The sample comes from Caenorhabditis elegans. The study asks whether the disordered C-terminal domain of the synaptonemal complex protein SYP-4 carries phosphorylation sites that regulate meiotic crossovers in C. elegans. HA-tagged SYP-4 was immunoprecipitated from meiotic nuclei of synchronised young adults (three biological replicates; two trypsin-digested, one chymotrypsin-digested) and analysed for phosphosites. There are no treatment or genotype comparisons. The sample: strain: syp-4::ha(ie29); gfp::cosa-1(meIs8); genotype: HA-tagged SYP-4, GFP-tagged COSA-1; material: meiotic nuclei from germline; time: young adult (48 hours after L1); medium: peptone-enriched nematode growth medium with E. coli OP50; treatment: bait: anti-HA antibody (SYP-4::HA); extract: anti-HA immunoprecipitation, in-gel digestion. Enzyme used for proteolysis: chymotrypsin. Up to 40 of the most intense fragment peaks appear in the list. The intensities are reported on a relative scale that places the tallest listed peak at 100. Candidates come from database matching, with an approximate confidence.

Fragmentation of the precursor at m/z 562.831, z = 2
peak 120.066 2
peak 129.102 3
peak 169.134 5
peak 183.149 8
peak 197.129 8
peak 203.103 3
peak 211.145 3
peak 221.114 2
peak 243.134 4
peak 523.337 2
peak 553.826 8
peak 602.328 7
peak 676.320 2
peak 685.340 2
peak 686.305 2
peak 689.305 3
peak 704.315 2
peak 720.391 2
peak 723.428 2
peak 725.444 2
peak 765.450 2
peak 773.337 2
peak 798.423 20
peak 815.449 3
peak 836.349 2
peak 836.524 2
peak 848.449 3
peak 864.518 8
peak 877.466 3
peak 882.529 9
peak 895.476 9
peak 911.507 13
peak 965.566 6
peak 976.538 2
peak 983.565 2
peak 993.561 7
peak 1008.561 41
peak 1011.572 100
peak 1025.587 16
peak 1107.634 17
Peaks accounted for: a2 at 169.134, internal PI-CO at 183.149, b2 at 197.129, internal PI at 211.145, y2-H2O at 243.134, b5 at 523.337, parent-H2O(2+) at 553.826, y5 at 602.328, y7-NH3 at 798.423, y7 at 815.449, a8 at 836.524, b8 at 864.518, y8-NH3 at 911.507, a9 at 965.566, b9-NH3 at 976.538, b9 at 993.561, y9-NH3 at 1008.561, y9 at 1025.587
Best candidate: VPIGRGQREL, high, 99%
Modifications: none; Chemical formula: C48H85N17O14; Monoisotopic mass: 1123.6462 Da; Matched intensity: 48%; Bonds covered: 6 of 9; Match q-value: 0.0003; Taxon: Caenorhabditis elegans; Observed mass: 1123.647 Da